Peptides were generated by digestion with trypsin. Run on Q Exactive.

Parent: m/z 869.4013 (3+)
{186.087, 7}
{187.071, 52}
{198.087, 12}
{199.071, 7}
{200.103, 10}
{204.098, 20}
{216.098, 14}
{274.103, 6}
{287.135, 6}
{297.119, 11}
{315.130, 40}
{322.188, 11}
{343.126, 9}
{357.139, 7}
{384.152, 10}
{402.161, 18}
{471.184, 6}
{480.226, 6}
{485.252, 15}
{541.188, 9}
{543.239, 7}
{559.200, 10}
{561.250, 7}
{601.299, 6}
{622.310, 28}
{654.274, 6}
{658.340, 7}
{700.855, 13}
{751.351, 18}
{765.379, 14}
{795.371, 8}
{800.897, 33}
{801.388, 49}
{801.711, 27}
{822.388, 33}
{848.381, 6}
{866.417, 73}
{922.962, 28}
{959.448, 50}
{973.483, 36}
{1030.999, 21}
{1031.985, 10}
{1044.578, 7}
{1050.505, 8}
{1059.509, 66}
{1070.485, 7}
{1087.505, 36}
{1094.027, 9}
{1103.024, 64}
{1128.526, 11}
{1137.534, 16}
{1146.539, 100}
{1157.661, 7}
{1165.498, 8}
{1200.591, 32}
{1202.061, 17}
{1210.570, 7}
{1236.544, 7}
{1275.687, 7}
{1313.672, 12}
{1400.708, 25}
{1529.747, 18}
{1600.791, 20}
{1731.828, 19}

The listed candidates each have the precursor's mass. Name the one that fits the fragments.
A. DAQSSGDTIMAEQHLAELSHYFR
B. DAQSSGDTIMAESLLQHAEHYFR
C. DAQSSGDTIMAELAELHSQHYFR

B, DAQSSGDTIMAESLLQHAEHYFR.

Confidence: confident, 99%
Matched peaks: 187.07: b(2), 198.09: int(QS-H2O), 200.10: int(AQ), 216.10: int(QS), 274.10: int(GDT), 287.14: a(3), 297.12: b(3)-H2O, 315.13: b(3), 322.19: y(2), 384.15: b(4)-H2O, 402.16: b(4), 471.18: b(5)-H2O, 480.23: y(7) 2+, 485.25: y(3), 622.31: y(4), 700.86: y(11) 2+, 751.35: y(5), 765.38: y(12) 2+, 800.90: y(13) 2+, 822.39: y(6), 866.42: y(14) 2+, 922.96: y(15) 2+, 959.45: y(7), 973.48: y(16) 2+, 1031.00: y(17) 2+, 1050.51: y(18)-H2O 2+, 1059.51: y(18) 2+, 1070.49: y(8)-NH3, 1087.51: y(8), 1094.03: y(19)-H2O 2+, 1103.02: y(19) 2+, 1137.53: y(20)-H2O 2+, 1146.54: y(20) 2+, 1200.59: y(9), 1202.06: y(21)-NH3 2+, 1210.57: y(21) 2+, 1313.67: y(10), 1400.71: y(11), 1529.75: y(12), 1600.79: y(13), 1731.83: y(14)